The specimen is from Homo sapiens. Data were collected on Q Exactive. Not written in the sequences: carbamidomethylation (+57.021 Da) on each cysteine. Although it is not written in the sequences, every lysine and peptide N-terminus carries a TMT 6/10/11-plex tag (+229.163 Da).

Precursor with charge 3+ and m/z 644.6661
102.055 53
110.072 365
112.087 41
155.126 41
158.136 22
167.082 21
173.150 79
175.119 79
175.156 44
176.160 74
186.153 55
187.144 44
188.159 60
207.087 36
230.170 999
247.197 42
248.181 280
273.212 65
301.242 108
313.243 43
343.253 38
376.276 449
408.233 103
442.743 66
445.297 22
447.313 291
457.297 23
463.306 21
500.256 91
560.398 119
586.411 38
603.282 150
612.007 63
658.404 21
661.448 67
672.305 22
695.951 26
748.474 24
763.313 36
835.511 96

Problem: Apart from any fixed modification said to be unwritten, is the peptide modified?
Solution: Modified: yes (phosphorylation on S6).

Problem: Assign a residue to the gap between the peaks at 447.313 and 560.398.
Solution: gap=113.085; residue=leucine or isoleucine (L/I); residue mass=113.084

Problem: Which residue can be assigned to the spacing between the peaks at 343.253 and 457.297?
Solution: The gap comes to 114.044. The residue that fits is asparagine (N), residue mass 114.043.

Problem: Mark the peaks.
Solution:
m/z 376.276: y1 +K
m/z 447.313: y2 +A
m/z 560.398: y3 +L
m/z 661.448: y4 +T
m/z 748.474: y5 +S
m/z 835.511: y6 +S
m/z 343.253: b1 +L
m/z 457.297: b2 +N
m/z 408.233: b5²⁺ +RSD
m/z 442.743: b6-H3PO4²⁺
m/z 500.256: b7-H3PO4²⁺
m/z 612.007: precursor-H3PO4³⁺
m/z 112.087: immonium R-NH3
m/z 230.170: tag ion

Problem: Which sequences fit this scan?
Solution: LNRSDS(+79.97)DSSTLAK
Confidence: 0.90
Competing matches: LNRS(+79.97)DSDSSTLAK, 0.10

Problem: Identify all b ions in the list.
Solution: b1, b2 and b5.